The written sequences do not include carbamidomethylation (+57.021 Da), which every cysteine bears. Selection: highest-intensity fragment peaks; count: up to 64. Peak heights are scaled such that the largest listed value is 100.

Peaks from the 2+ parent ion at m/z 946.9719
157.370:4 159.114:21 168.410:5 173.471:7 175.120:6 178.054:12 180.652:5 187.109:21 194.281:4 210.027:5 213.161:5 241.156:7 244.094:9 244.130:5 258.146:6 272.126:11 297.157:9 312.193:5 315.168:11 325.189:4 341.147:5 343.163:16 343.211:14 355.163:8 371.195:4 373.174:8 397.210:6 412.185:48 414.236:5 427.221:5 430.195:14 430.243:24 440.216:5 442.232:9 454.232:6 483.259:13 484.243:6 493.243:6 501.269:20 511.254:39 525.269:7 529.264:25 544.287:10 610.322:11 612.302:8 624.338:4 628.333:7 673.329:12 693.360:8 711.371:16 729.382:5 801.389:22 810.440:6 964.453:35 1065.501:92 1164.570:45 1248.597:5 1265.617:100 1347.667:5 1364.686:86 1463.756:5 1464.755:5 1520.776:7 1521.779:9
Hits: {"SVADGVVTVTYQENSPAR": "99%"}
Formula: C80H129N23O30
Calculated monoisotopic mass: 1891.9276 Da
Mass error: +0.9 ppm
Cleavages seen: 15 of 17
Neutral mass: 1891.929 Da
Matched peaks: a2 159.114 | y1 175.120 | b2 187.109 | EN internal 244.094 | b3 258.146 | DGV internal 272.126 | VADG internal 343.163 | y3 343.211 | b4-H2O 355.163 | DGVV internal 371.195 | b4 373.174 | b5-H2O 412.185 | b5 430.195 | y4 430.243 | a6 501.269 | b6-H2O 511.254 | b6 529.264 | y5 544.287 | b7-H2O 610.322 | b7 628.333 | y6 673.329 | b8-H2O 711.371 | b8 729.382 | y7 801.389 | b9-H2O 810.440 | y8 964.453 | y9 1065.501 | y10 1164.570 | y11-NH3 1248.597 | y11 1265.617 | y12-NH3 1347.667 | y12 1364.686 | y13 1463.756 | y13 isotope 1464.755 | y14 1520.776 | y14 isotope 1521.779

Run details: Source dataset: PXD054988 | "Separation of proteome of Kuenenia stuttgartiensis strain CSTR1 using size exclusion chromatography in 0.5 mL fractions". The sample was sourced from Candidatus Kuenenia stuttgartensis. Sample conditions: run type: fraction series; strain: CSTR1; material: cell extract; extract: size exclusion fraction F4 (0.5 mL); fraction: F4. Digest: trypsin. The measurements used Orbitrap Fusion as the mass spectrometer and HCD for fragmentation.